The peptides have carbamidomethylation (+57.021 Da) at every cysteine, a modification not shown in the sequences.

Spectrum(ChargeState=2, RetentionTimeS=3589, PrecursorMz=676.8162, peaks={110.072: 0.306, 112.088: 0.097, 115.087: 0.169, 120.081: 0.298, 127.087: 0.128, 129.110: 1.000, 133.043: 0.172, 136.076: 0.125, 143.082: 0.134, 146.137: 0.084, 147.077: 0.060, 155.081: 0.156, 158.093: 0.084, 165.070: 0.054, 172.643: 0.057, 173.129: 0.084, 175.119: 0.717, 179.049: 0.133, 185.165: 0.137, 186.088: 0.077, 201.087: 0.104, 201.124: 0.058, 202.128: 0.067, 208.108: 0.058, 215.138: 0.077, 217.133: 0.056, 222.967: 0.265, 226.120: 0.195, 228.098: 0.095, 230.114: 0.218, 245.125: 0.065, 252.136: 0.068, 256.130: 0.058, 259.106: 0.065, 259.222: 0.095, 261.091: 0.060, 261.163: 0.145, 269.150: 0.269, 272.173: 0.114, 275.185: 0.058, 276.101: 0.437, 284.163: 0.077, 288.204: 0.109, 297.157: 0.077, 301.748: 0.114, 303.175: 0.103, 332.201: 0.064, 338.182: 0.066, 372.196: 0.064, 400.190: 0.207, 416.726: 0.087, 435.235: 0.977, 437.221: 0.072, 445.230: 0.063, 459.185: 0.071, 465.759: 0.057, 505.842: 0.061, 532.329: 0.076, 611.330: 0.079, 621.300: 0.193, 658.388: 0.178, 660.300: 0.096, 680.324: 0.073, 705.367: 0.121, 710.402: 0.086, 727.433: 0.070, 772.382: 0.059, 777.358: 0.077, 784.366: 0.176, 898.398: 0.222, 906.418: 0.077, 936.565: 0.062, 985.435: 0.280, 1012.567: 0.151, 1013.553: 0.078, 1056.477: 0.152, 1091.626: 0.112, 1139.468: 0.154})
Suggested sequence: AAGPASNYADPYR
Probability: 99%
Protein's organism: Homo sapiens; Measured neutral mass: 1351.618 Da; Peptide ends: one end was not made by the enzyme
Assignments: R-NH3 immonium (112.088), a(2) (115.087), Y immonium (136.076), b(2) (143.082), y(1)-NH3 (158.093), y(1) (175.119), int. AGP (226.120), int. PAS (256.130), b(4) (297.157), y(2) (338.182), y(3) (435.235), y(5) (621.300), y(6) (784.366), y(7) (898.398), y(8) (985.435), y(9) (1056.477)

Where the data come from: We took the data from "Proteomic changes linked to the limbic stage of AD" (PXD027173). Sample origin: Homo sapiens. Conditions of this sample: material: brain tissue, entorhinal cortex; clinical group: Alzheimer's disease (Braak stage III-IV); extract: NAS-d3 chemical acetylation, unenriched peptides (global proteome and acetylome). Cleaved with trypsin. MS/MS on Q Exactive HF, fragmentation by HCD.